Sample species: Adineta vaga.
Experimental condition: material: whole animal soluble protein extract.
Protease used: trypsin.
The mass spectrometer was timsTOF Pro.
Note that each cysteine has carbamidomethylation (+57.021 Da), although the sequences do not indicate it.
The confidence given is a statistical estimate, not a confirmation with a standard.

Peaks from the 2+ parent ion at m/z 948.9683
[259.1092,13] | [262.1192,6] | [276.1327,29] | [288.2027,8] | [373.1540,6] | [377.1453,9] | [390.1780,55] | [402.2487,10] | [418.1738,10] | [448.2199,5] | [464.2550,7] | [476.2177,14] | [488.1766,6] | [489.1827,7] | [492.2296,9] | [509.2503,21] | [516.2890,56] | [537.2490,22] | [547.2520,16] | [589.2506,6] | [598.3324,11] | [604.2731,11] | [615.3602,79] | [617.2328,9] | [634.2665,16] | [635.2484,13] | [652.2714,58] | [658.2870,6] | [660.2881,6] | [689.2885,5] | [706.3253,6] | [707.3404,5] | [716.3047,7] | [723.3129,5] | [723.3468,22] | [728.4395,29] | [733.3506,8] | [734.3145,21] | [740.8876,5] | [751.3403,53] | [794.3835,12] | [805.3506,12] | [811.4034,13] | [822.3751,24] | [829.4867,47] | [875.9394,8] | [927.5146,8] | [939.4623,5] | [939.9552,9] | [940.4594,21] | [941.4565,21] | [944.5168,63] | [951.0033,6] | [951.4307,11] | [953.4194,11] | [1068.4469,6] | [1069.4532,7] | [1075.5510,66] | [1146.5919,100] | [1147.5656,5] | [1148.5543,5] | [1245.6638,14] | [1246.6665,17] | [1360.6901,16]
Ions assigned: y2 +LR 288.2027; y3 +N 402.2487; y4 +N 516.2890; y5 +V 615.3602; y6 +I 728.4395; y7 +T 829.4867; y8 +D 944.5168; y9 +M 1075.5510; y10 +A 1146.5919; y11 +V 1245.6638; y12 +D 1360.6901; y14^2+ +NF 811.4034; b2 +FQ 276.1327; b3 +N 390.1780; b4 +F 537.2490; b5 +D 652.2714; b6 +V 751.3403; b7 +A 822.3751; b8 +M 953.4194; b9 +D 1068.4469; y5-NH3 598.3324; b2-NH3 259.1092; b3-NH3 373.1540; b5-H2O 634.2665; b5-NH3 635.2484; b6-NH3 734.3145; b7-NH3 805.3506; a4 509.2503; a6 723.3468; a7 794.3835; precursor-H2O^2+ 939.9552; precursor-NH3^2+ 940.4594; internal-NF 262.1192; internal-NFD 377.1453; internal-NFDV 476.2177; b9 isotope 1069.4532; y11 isotope 1246.6665
Interpretation: FQNFDVAMDTIVNNLR - 0.99
Modifications: none; Calculated mass: 1895.9200 Da; Share of listed intensity explained: 82%; Stretches of unproven order: F1-Q2, L15-R16